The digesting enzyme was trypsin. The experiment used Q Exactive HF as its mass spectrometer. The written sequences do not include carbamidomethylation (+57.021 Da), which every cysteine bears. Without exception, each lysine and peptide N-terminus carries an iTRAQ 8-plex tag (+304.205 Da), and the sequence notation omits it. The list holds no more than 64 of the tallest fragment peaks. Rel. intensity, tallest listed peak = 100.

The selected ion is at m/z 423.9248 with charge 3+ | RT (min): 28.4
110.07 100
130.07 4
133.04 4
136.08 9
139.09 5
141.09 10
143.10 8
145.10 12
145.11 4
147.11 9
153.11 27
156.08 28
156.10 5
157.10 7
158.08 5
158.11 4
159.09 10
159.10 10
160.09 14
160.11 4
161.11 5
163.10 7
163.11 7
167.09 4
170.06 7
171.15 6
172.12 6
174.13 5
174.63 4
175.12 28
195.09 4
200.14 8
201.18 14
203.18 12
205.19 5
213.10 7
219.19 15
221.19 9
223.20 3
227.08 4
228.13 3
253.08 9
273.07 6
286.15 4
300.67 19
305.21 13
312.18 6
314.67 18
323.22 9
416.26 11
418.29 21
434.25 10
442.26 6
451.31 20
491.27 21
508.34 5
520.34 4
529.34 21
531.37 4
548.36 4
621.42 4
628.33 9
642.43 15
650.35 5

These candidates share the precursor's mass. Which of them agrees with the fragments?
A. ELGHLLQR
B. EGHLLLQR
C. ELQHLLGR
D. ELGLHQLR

Answer: B, EGHLLLQR.

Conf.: very high
Peaks accounted for:
  175.12 y1
  416.26 y3
  529.34 y4
  642.43 y5
  434.25 b1
  491.27 b2
  628.33 b3
  314.67 b3++
  286.15 y2-NH3
  110.07 immonium H